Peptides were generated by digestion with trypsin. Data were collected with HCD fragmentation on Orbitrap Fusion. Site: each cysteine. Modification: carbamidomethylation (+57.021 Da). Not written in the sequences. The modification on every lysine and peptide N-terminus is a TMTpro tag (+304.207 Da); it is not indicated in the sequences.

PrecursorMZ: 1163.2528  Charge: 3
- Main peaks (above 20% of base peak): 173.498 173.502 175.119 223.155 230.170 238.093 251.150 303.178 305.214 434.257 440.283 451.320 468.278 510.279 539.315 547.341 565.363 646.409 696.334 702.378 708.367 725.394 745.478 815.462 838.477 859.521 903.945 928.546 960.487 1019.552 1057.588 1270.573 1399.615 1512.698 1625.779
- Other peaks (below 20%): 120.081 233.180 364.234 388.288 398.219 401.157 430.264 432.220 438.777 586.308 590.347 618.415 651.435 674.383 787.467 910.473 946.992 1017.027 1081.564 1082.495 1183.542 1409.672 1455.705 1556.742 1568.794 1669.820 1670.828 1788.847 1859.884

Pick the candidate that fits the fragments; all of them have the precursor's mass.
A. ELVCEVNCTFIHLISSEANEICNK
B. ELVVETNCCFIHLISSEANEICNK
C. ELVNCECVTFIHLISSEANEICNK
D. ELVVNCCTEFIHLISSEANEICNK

Answer: D

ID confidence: high
Peaks accounted for: 120.081 immonium F, 223.155 IH-CO internal, 251.150 IH internal, 305.214 cleaved tag, 364.234 IHL internal, 398.219 FIH internal, 434.257 b1+, 451.320 y1+, 547.341 b2+, 565.363 y2+, 618.415 a3+, 646.409 b3+, 708.367 y3-NH3+, 725.394 y3+, 745.478 b4+, 838.477 y4+, 859.521 b5+, 903.945 b12++, 960.487 b13++, 1017.027 b14++, 1019.552 b6+, 1081.564 y6+, 1409.672 b9+, 1455.705 y10+, 1556.742 b10+, 1568.794 y11+, 1669.820 b11+, 1670.828 b11+ isotope
Probably mixed in: YAYLLESTMNEYIEQR [z=2] - 175.119 y1+, 303.178 y2+, 432.220 y3+, 539.315 b2+, 702.378 b3+, 815.462 b4+, 928.546 b5+, 1057.588 b6+, 1082.495 y8+, 1183.542 y9+, 1270.573 y10+, 1399.615 y11+, 1512.698 y12+, 1625.779 y13+, 1788.847 y14+, 1859.884 y15+